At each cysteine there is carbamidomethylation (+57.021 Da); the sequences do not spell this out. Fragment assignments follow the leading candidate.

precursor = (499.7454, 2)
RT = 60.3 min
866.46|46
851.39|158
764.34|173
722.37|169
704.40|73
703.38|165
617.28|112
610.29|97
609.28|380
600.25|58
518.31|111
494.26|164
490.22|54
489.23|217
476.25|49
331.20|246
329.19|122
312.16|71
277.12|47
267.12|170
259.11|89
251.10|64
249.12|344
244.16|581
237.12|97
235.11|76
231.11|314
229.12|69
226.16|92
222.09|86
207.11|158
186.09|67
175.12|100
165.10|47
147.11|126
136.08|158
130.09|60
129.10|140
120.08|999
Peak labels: {"120.08": "F immonium", "244.16": "y2", "609.28": "y5", "249.12": "a2", "331.20": "y3", "722.37": "y6", "494.26": "y4", "136.08": "Y immonium", "129.10": "y1-H2O", "147.11": "y1", "226.16": "y2-H2O", "259.11": "b2-H2O", "229.12": "int. ID", "251.10": "int. YS", "130.09": "y1-NH3", "476.25": "y4-H2O", "277.12": "b2"}
Plausible peptides:
1. EFIDYSPK	very high, 99%
Elemental formula: C47H67N9O15; Monoisotopic mass: 997.4757 Da; Precursor mass error: +0.6 ppm; Share of listed intensity explained: 59%; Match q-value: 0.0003; Species: Rattus norvegicus; Measured neutral mass: 997.476 Da; Residues whose order the peaks leave open: E1-F2

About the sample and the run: The sample analysed here came from Rattus norvegicus. Cell lysates run briefly into SDS-PAGE, in-gel reduction, alkylation and trypsin digestion; nanoLC on 50 cm C18 column with 2 h gradient, Q Exactive label-free DDA. Protease used: trypsin. The peptides were measured on Q Exactive.